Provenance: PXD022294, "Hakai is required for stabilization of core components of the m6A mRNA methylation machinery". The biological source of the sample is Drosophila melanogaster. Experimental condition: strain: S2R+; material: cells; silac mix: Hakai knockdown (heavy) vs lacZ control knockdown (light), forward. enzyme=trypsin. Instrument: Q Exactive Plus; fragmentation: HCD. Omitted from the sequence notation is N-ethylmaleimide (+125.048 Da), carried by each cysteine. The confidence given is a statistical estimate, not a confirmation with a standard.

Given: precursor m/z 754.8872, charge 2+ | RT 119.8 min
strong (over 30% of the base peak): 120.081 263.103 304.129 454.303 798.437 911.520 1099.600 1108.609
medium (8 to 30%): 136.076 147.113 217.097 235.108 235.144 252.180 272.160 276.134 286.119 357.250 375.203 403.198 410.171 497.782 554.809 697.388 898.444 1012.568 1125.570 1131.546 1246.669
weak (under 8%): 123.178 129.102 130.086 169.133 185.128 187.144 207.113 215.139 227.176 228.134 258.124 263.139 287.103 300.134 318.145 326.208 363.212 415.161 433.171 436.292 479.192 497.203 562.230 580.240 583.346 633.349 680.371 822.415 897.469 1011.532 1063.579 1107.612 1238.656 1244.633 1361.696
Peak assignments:
F immonium 120.081
y1-H2O 129.102
y1-NH3 130.086
y1 147.113
TI-CO internal 187.144
TI internal 215.139
a2 235.108
b2 263.103
y3 357.250
b3 410.171
y4-H2O 436.292
y4 454.303
b4-H2O 479.192
b4 497.203
y9-H2O²⁺ 497.782
b5-H2O 580.240
y5 583.346
y6 697.388
y7 798.437
y8 911.520
y9 1012.568
y10 1099.600
y11 1246.669
y12 1361.696
First choice: FDFSTITNEPPLK
Confidence: 0.99
Modified residues: none | Elemental formula: C70H105N15O22 | Precursor mass error: +2.6 ppm | Intensity explained: 54% | Cleavages seen: 11 of 12 | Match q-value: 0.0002 | Protein's organism: Drosophila melanogaster | Precursor neutral mass: 1507.760 Da